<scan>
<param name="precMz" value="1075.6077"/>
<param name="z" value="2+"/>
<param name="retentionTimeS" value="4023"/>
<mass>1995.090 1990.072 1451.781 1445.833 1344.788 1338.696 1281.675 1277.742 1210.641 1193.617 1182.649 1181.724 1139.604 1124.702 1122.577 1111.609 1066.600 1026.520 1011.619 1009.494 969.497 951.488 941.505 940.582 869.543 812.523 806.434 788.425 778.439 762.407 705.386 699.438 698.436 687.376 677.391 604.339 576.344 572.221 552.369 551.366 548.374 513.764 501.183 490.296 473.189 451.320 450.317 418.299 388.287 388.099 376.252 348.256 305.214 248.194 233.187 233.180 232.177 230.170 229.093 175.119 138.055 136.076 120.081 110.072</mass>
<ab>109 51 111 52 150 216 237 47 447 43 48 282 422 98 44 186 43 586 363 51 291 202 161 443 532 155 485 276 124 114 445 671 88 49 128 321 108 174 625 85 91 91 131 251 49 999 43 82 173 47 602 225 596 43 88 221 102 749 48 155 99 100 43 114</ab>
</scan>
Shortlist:
1. [+304.2071]-ANNTTYGLAAGLFTK[+304.2071] | near certain, 99%
Mods: a TMTpro tag on the N-terminus and a TMTpro tag on K15 | Elemental formula: C85[13C]14H158N20[15N]4O28 | Calculated monoisotopic mass: 2149.2028 Da | Error: -0.9 ppm | Explained intensity: 79% | Bond coverage: 14 of 14 | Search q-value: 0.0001 | Protein match: Aldehyde dehydrogenase 1A1 (Aldh1a1, P24549) | Protein positions: 421-435 | Organism: Mus musculus | Precursor neutral mass: 2149.201 Da | Order not fixed by the main ion series: none
What each peak is: 451.320 = y1; 552.369 = y2; 699.438 = y3; 812.523 = y4; 869.543 = y5; 940.582 = y6; 1011.619 = y7; 1124.702 = y8; 1181.724 = y9; 1344.788 = y10; 1445.833 = y11; 376.252 = b1; 490.296 = b2; 604.339 = b3; 705.386 = b4; 806.434 = b5; 969.497 = b6; 1026.520 = b7; 1139.604 = b8; 1210.641 = b9; 1281.675 = b10; 1338.696 = b11; 1451.781 = b12; 687.376 = b4-H2O; 788.425 = b5-H2O; 951.488 = b6-H2O; 1009.494 = b7-NH3; 1122.577 = b8-NH3; 1193.617 = b9-NH3; 348.256 = a1; 576.344 = a3; 677.391 = a4; 778.439 = a5; 941.505 = a6; 1111.609 = a8; 1182.649 = a9; 1066.600 = precursor-H2O++; 229.093 = int NN; 120.081 = imm F; 136.076 = imm Y; 305.214 = whole tag

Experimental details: Taxonomy: Mus musculus. Proteolysis: trypsin. Tandem mass spectra were obtained on Orbitrap Exploris 480 by means of HCD fragmentation.